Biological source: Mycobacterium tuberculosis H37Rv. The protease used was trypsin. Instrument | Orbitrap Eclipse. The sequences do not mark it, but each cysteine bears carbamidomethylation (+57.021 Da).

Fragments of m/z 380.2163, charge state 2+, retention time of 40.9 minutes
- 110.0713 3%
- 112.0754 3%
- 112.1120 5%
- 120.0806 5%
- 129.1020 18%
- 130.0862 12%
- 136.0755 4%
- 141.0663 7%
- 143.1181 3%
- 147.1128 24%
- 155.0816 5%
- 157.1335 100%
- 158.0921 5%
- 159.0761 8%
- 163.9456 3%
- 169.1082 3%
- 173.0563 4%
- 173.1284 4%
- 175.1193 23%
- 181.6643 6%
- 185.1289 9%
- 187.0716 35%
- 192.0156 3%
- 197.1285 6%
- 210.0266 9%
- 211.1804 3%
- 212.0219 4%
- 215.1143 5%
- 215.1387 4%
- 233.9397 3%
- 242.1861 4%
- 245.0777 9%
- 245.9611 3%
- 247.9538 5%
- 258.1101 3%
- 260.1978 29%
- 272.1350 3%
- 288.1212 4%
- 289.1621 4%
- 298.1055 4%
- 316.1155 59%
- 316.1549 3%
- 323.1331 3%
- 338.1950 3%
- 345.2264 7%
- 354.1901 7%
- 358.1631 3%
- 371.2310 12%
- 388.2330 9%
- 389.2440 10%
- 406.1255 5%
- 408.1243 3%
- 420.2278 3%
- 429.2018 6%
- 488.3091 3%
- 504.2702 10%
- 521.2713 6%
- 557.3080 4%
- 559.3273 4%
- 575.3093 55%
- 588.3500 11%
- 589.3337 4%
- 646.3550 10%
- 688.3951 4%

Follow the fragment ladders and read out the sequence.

In neutral form, the 2+ precursor at m/z 380.2163 has a mass of 758.418 Da.

y ladder from the C-terminus, baseline water + proton = 19.018:
y1 147.1128: +128.0950 = K
y2 260.1978: +113.0850 = L/I
y3 389.2440: +129.0462 = E
y4 504.2702: +115.0262 = D
y5 575.3093: +71.0391 = A
y6 688.3951: +113.0858 = L/I
Difference between MH+ and the last y ion: 71.03 = A

matched_peptide = AIADEIK; calculated_mass = 758.417 Da. Telling L from I takes more than these masses.

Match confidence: almost certain
Identified fragments:
ion	m/z
y1	147.11
y2	260.20
y3	389.24
y4	504.27
y5	575.31
y6	688.40
b2	185.13
y1-H2O	129.10
y1-NH3	130.09
y2-H2O	242.19
y3-H2O	371.23
y5-H2O	557.31
a2	157.13
internal-AD-CO	159.08
internal-AD	187.07
internal-DE	245.08
internal-ADE-H2O	298.11
internal-ADE	316.12
internal-DEI	358.16
internal-IADE	429.20